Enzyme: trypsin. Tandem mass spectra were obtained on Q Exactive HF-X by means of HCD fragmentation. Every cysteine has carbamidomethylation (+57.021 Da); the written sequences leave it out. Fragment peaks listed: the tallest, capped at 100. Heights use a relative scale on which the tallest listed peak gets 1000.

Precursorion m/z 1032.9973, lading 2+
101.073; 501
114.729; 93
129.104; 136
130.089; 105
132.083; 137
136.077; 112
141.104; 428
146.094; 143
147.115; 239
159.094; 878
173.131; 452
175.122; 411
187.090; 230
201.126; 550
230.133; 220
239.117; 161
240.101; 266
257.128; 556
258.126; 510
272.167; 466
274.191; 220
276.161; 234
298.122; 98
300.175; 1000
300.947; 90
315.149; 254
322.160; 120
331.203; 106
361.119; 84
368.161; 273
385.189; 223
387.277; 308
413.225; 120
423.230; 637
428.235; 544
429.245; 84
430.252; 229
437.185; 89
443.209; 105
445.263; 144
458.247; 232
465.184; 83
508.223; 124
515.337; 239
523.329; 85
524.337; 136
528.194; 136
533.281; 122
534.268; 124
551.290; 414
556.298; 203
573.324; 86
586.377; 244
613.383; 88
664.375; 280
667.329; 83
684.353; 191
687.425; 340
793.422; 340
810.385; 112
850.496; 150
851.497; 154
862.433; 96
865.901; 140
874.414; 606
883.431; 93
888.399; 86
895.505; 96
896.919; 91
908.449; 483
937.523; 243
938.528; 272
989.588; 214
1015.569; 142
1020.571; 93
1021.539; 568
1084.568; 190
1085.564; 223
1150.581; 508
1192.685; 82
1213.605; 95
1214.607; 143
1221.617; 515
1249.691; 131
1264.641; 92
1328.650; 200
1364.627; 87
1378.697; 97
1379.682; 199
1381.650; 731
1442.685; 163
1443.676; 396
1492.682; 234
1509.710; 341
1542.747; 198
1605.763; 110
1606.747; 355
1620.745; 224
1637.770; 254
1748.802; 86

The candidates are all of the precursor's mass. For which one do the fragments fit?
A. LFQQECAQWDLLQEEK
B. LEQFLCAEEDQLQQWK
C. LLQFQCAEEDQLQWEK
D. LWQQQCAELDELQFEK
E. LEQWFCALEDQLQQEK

The answer is D, LWQQQCAELDELQFEK.

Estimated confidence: fairly high
Marked peaks:
- 101.07: imm. Q
- 129.10: y1-H2O
- 130.09: y1-NH3
- 147.12: y1
- 159.09: imm. W
- 257.13: internal QQ
- 276.16: y2
- 300.18: b2
- 315.15: internal WQ
- 385.19: internal QQQ
- 423.23: y3
- 428.24: b3
- 443.21: internal WQQ
- 533.28: y4-H2O
- 534.27: y4-NH3
- 551.29: y4
- 556.30: b4
- 664.38: y5
- 667.33: b5-NH3
- 684.35: b5
- 793.42: y6
- 810.39: y13-H2O 2+
- 874.41: y14-H2O 2+
- 908.45: y7
- 1021.54: y8
- 1150.58: y9
- 1221.62: y10
- 1364.63: y11-NH3
- 1381.65: y11
- 1492.68: y12-NH3
- 1509.71: y12
- 1620.75: y13-NH3
- 1637.77: y13
- 1748.80: y14-NH3
Looks chimeric with: TVAWYDNEM(+15.99)SYTAQLVR (2+, m/z 1031.99): y1 175.12, b2 201.13, b3 272.17, y2 274.19, y3 387.28, b4 458.25, y4 515.34, y5 586.38, y6 687.43, y7 850.50, y8 937.52, y10 1213.61, y12 1442.69